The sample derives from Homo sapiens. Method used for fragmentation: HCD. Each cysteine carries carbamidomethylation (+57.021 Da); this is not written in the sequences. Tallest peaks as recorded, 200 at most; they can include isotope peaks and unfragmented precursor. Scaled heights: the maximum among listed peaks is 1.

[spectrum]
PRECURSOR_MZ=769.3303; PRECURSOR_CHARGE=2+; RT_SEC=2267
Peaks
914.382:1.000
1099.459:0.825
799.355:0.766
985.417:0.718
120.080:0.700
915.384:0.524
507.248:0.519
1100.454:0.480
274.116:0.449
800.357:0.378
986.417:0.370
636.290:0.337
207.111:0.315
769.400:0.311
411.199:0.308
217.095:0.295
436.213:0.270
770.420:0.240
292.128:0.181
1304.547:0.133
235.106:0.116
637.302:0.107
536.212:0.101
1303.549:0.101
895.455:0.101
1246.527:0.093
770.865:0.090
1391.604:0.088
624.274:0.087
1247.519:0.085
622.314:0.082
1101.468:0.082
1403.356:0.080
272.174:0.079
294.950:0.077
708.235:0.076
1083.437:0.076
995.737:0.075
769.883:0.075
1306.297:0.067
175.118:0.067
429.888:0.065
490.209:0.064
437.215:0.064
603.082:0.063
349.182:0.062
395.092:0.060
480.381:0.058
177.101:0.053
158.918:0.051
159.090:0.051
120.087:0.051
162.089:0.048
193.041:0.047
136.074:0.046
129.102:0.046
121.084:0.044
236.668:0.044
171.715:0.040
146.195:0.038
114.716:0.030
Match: FSGFNADYEASSSR
Match confidence: secure
Alternatives: none in contention
PTMs: none
Calculated mass: 1536.6481 Da
Precursor mass error: -1.3 ppm
Backbone bonds with an ion: 11 of 13
From protein: Protein c-Fos (FOS, P01100)
Organism: Homo sapiens
Observed mass: 1536.646 Da
Residues the ladder does not order: F1-S2
Assignments: y1 +R 175.118, y3 +SS 349.182, y4 +S 436.213, y5 +A 507.248, y6 +E 636.290, y7 +Y 799.355, y8 +D 914.382, y9 +A 985.417, y10 +N 1099.459, y11 +F 1246.527, y12 +G 1303.549, b2 +FS 235.106, b3 +G 292.128, b6 +FNA 624.274, b2-H2O 217.095, b3-H2O 274.116, b5-NH3 536.212, a2 207.111, immonium F 120.080, immonium Y 136.074, immonium F 13C 121.084, y4 13C 437.215, y7 13C 800.357, y8 13C 915.384, y9 13C 986.417, y10 13C 1100.454, y12 13C 1304.547